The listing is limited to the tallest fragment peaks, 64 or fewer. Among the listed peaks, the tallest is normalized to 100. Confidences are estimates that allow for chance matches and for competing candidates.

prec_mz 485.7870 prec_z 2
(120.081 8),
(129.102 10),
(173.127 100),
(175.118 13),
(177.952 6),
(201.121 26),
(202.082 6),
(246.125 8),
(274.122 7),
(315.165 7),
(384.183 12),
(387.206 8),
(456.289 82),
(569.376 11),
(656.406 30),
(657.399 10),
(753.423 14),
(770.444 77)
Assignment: SLNSLPALR (confident, 99%)
Modified residues: none
Calculated monoisotopic mass: 969.5607 Da
Precursor error: -1.3 ppm
Explained intensity: 87%
Source protein: tRNA/rRNA methyltransferase SpoU type domain-containing protein (CELE_T14B4.1, Q22484)
Protein positions: 618-626
Taxon: Caenorhabditis elegans
Observed mass: 969.559 Da
Marked peaks: a2 (173.127), y1 (175.118), b2 (201.121), int. NS (202.082), b3 (315.165), b4-H2O (384.183), y4 (456.289), y5 (569.376), y6 (656.406), y7-NH3 (753.423), y7 (770.444)

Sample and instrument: Sample source (organism): Caenorhabditis elegans. Conditions of this sample: material: embryos; treatment: heat stress (26 °C); extract: GFP-Trap immunoprecipitation. Peptides were produced with trypsin as the protease. Acquisition details: instrument Orbitrap Exploris 480, fragmentation HCD.